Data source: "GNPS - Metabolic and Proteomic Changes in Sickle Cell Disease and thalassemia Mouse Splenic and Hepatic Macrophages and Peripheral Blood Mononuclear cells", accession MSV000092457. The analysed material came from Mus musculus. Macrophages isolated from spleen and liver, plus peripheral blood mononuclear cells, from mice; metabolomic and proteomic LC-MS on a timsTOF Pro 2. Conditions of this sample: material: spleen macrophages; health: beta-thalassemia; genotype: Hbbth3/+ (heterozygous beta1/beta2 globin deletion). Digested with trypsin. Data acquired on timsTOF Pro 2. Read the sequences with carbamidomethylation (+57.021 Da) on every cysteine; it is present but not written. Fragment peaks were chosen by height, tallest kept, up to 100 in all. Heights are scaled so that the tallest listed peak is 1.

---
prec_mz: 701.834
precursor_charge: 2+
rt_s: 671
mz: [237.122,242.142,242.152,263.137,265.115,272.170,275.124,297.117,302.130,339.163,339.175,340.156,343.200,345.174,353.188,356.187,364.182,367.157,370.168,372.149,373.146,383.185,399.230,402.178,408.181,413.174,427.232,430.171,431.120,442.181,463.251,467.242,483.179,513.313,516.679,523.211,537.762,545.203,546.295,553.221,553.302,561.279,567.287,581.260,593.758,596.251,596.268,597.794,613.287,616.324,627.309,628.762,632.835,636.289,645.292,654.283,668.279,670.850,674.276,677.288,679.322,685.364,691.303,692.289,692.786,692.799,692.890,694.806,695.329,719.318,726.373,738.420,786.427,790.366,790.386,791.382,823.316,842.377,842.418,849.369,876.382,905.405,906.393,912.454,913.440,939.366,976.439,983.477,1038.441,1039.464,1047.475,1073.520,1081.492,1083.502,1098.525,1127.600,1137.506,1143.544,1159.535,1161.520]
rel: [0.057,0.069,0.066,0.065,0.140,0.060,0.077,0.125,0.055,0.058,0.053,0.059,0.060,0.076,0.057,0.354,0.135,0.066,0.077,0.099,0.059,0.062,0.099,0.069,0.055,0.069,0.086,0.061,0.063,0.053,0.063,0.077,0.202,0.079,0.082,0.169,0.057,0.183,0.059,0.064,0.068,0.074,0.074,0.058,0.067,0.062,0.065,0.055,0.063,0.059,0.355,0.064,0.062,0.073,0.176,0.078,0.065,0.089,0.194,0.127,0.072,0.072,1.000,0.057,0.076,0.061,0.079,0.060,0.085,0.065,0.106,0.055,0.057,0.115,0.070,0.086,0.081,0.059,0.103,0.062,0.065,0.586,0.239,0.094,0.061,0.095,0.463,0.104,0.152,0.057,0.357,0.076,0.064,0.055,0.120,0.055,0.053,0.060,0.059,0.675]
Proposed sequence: LQNAADVPANM[+15.9949]DK
Estimated probability: 0.99
Chemical formula: C57H95N17O22S
Calculated mass: 1401.6558 Da
Matched intensity: 49%
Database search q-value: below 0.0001
From protein: Cytosolic purine 5'-nucleotidase (Nt5c2, Q3V1L4)
Protein's organism: Mus musculus
Order not shown by the fragments: P8-A9, N10-K13
Matched peaks: {"242.152": "b2", "339.163": "b3-NH3", "345.174": "y3-CH4SO", "356.187": "b3", "372.149": "int. NAAD", "427.232": "b4", "523.211": "y4", "545.203": "int. PANM[+15.9949]D", "581.260": "y11++", "596.268": "b6-NH3", "613.287": "b6", "627.309": "y6-CH4SO", "636.289": "y12-H2O++", "645.292": "y12++", "674.276": "y6-NH3", "691.303": "y6", "695.329": "b7-NH3", "726.373": "y7-CH4SO", "790.386": "y7", "905.405": "y8", "976.439": "y9", "983.477": "y10-CH4SO", "1047.475": "y10", "1161.520": "y11"}